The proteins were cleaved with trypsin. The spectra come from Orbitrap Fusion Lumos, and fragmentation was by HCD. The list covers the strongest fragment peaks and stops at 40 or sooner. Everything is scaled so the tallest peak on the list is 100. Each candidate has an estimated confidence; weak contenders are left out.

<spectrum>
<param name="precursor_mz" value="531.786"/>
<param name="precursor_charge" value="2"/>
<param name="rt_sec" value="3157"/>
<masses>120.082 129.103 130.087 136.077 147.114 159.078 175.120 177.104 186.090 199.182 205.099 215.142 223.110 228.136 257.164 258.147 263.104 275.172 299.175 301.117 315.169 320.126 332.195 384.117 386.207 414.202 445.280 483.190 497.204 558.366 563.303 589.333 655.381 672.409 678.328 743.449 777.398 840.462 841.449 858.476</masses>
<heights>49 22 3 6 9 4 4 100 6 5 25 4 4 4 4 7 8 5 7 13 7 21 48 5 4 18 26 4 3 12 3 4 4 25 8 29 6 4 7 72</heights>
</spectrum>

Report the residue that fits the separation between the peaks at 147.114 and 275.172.
For a gap of 128.058, the match is glutamine (Q), with residue mass 128.059.

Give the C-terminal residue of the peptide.
K = lysine.

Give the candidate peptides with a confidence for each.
{"GFDANLIGQK": 0.99}

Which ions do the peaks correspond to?
120.082 (F immonium) | 129.103 (y(1)-H2O) | 130.087 (y(1)-NH3) | 147.114 (y(1)) | 177.104 (a(2)) | 186.090 (internal AN) | 205.099 (b(2)) | 228.136 (internal NL) | 257.164 (y(2)-H2O) | 258.147 (y(2)-NH3) | 263.104 (internal FD) | 275.172 (y(2)) | 299.175 (internal ANL) | 301.117 (internal DAN) | 315.169 (y(3)-NH3) | 320.126 (b(3)) | 332.195 (y(3)) | 414.202 (internal DANL) | 445.280 (y(4)) | 558.366 (y(5)) | 655.381 (y(6)-NH3) | 672.409 (y(6)) | 743.449 (y(7)) | 840.462 (y(8)-H2O) | 841.449 (y(8)-NH3) | 858.476 (y(8))

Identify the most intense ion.
You are looking at a(2) at m/z 177.104, which corresponds to the first 2 residues (GF), charge 1+, minus CO.

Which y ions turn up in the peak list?
y1, y2, y3, y4, y5, y6, y7 and y8.

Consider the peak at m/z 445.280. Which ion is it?
You are looking at y(4) at m/z 445.280, which corresponds to the last 4 residues (IGQK), charge 1+.

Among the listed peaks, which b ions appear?
b2 and b3.